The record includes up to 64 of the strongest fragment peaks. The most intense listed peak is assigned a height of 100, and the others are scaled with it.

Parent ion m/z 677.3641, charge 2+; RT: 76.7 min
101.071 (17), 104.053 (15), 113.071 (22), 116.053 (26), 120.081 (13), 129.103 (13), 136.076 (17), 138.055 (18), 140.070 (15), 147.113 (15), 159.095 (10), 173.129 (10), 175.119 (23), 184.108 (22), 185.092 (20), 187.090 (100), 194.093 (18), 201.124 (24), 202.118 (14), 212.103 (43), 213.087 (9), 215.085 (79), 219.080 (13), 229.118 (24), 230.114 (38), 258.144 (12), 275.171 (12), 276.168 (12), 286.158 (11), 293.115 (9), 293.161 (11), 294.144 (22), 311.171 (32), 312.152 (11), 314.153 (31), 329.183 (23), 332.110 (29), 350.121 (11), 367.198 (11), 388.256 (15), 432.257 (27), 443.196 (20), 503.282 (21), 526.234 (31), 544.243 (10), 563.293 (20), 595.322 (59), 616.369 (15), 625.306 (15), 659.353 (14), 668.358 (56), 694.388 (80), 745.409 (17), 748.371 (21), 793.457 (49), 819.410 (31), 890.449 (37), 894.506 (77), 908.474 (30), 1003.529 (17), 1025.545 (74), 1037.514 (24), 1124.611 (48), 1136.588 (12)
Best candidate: QTVMTVVYGVTR
Probability correct: 99%
Not ruled out: none found
Bonds covered: 9 of 11
Observed mass: 1352.714 Da
Residues the ladder does not order: Q1-T2, G9-V10
Peak annotations: a1+ (101.071); M immonium (104.053); Y immonium (136.076); int. TV-CO (173.129); y1+ (175.119); int. TV (201.124); a2+ (202.118); b2-H2O+ (212.103); b2-NH3+ (213.087); b2+ (230.114); int. GVT (258.144); y2+ (276.168); b3-H2O+ (311.171); b3-NH3+ (312.152); b3+ (329.183); y4+ (432.257); b4-NH3+ (443.196); b5-NH3+ (544.243); y5+ (595.322); prec-H2O++ (668.358); y6+ (694.388); y7+ (793.457); y8+ (894.506); y9+ (1025.545); y10+ (1124.611)

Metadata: The sample was prepared from Homo sapiens. Experimental condition: method: label-free. Digest: trypsin. Fragmentation was done with HCD.